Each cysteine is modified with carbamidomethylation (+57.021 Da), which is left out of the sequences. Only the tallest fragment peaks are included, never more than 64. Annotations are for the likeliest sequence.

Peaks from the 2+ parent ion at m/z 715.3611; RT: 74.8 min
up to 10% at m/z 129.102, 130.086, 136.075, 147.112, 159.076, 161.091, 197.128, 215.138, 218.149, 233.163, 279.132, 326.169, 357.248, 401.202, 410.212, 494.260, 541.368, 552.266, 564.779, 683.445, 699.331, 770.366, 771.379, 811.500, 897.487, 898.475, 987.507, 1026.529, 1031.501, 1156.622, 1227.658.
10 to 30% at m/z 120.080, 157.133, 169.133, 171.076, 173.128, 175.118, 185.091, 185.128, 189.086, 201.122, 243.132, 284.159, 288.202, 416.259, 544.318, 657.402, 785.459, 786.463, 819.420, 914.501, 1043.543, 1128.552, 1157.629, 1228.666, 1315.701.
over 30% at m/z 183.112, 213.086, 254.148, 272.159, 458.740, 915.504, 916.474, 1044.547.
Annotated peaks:
| m/z | ion |
|---|---|
| 147.112 | y1 |
| 218.149 | y2 |
| 494.260 | y4 |
| 819.420 | y7 |
| 410.212 | y7++ |
| 916.474 | y8 |
| 458.740 | y8++ |
| 1031.501 | y9 |
| 1128.552 | y10 |
| 564.779 | y10++ |
| 189.086 | b2 |
| 129.102 | y1-H2O |
| 130.086 | y1-NH3 |
| 201.122 | y2-NH3 |
| 171.076 | b2-H2O |
| 284.159 | b3-H2O |
| 161.091 | a2 |
| 326.169 | int(LPD) |
| 552.266 | int(PPEVE) |
| 699.331 | int(PPEVEF) |
| 120.080 | immonium F |
Peptide call: TSLPDPPEVEFAK - 99%
Mods: none; Chemical formula: C65H100N14O22; Cleavages seen: 8 of 12; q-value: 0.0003; Precursor neutral mass: 1428.708 Da

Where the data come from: The sample was obtained from Mus musculus. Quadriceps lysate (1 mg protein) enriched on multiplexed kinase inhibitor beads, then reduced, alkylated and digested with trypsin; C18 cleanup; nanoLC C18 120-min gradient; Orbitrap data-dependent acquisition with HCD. Conditions of this sample: strain: C57BL/6J; material: quadriceps muscle; extract: multiplexed kinase inhibitor bead enrichment. Enzyme: trypsin. Instrument: Q Exactive HF, HCD.